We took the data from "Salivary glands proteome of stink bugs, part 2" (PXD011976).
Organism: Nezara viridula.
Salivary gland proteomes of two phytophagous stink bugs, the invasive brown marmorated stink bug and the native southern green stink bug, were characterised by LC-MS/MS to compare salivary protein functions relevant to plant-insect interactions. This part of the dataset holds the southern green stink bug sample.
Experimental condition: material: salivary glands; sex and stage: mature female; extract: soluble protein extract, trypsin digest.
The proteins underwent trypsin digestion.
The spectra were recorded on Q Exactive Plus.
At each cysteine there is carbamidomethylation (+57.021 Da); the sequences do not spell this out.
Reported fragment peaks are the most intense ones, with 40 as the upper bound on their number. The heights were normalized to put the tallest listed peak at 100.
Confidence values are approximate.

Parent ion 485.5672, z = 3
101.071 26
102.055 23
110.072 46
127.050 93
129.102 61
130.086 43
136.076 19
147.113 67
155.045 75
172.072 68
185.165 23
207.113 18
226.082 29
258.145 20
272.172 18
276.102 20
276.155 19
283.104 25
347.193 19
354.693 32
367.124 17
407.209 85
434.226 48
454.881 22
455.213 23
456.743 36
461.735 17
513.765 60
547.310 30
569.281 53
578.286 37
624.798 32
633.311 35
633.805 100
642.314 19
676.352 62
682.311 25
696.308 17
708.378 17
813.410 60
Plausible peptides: {"GNQENVHELSAEK": "high, 99%"}
PTMs: none
Monoisotopic mass: 1453.6797 Da
Precursor error: +0.0 ppm
Share of listed intensity explained: 73%
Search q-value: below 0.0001
Protein match: Phosphatidylinositol transfer protein N-terminal domain-containing protein (NEZAVI_LOCUS28, A0A9P0DYD7)
Precursor neutral mass: 1453.680 Da
Order taken from the database: G1-N2
Assigned peaks:
101.071 26 immonium Q
102.055 23 immonium E
110.072 46 immonium H
127.050 93 ?
129.102 61 y1-H2O
130.086 43 y1-NH3
136.076 19 ?
147.113 67 y1
155.045 75 b2-NH3
172.072 68 b2
185.165 23 ?
207.113 18 ?
226.082 29 ?
258.145 20 y2-H2O
272.172 18 ?
276.102 20 ?
276.155 19 y2
283.104 25 b3-NH3
347.193 19 y3
354.693 32 ?
367.124 17 ?
407.209 85 y7(2+)
434.226 48 y4
454.881 22 ?
455.213 23 ?
456.743 36 y8(2+)
461.735 17 ?
513.765 60 y9(2+)
547.310 30 y5
569.281 53 y10-H2O(2+)
578.286 37 y10(2+)
624.798 32 ?
633.311 35 y11-H2O(2+)
633.805 100 y11-NH3(2+)
642.314 19 y11(2+)
676.352 62 y6
682.311 25 ?
696.308 17 ?
708.378 17 ?
813.410 60 y7